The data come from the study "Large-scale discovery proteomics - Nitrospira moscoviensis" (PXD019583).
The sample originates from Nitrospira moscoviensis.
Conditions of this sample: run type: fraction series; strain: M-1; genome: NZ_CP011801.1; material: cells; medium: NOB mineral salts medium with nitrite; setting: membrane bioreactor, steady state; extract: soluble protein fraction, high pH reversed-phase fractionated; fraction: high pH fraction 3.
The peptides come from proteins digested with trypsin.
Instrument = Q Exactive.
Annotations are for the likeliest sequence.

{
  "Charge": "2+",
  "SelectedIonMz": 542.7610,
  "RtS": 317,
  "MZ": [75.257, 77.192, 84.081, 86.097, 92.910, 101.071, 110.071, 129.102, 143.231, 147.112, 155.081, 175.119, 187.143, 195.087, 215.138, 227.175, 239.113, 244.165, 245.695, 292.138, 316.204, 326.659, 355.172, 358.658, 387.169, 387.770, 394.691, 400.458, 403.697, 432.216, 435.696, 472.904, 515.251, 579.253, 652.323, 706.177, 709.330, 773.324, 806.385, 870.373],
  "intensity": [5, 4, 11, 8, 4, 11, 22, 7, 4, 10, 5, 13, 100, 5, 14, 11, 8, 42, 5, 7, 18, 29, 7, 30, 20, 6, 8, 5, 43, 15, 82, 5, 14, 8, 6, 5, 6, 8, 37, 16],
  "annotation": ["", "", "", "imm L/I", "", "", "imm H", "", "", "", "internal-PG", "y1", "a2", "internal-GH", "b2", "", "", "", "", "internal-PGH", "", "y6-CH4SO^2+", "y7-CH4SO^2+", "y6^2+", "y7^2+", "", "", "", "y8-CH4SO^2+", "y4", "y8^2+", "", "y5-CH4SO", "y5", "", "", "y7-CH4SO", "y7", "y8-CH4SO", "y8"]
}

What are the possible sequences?
TLPGHM(+15.99)GAER
Confidence: 0.99

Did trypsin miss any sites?
No missed cleavages.

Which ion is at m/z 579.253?
That peak, m/z 579.253, is y5: the last 5 residues (MGAER), charge 1+.